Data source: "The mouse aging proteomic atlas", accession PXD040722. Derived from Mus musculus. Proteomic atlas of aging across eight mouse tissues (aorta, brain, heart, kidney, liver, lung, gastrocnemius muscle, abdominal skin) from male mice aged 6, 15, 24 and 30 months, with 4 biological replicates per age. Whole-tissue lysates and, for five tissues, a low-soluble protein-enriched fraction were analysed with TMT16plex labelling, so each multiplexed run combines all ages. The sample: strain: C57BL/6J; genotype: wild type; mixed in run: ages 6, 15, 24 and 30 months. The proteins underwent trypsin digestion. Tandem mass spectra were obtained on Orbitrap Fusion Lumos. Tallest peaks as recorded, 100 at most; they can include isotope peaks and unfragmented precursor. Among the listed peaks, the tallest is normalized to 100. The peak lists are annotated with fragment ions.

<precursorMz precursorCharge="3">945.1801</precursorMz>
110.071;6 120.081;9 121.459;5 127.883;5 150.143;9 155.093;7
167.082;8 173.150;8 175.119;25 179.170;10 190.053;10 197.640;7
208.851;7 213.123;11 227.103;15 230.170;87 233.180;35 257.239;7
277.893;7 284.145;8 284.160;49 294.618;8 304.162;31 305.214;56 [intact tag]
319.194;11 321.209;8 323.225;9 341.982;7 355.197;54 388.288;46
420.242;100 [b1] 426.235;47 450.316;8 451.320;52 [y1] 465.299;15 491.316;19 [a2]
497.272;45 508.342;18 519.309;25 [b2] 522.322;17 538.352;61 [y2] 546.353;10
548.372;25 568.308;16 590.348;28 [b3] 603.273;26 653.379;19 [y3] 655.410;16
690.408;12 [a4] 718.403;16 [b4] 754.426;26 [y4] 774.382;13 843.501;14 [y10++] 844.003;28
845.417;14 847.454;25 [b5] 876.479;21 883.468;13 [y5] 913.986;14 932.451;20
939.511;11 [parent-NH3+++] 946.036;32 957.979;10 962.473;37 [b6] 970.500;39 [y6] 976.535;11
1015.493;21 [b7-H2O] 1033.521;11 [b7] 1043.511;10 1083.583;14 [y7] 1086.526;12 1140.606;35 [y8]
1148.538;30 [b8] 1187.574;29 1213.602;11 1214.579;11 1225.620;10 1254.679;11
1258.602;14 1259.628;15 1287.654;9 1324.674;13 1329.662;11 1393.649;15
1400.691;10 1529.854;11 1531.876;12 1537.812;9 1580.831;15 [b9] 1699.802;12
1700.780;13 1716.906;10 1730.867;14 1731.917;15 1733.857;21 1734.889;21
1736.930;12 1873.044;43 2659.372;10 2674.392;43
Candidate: [TMTpro]-DVAQEDADK[TMTpro]LGLSETDSK[TMTpro] (very high)
Modifications: a TMTpro tag on the N-terminus, a TMTpro tag on K9 and a TMTpro tag on K18
Formula: C102[13C]21H204N24[15N]6O44
Calculated mass: 2832.5174 Da
Precursor error: +0.4 ppm
Matched intensity: 34%
Cleavages seen: 17 of 17
From protein: Ral GTPase-activating protein subunit alpha-2 (Ralgapa2, A3KGS3)
Location: 449-466
Order not fixed by the main ion series: none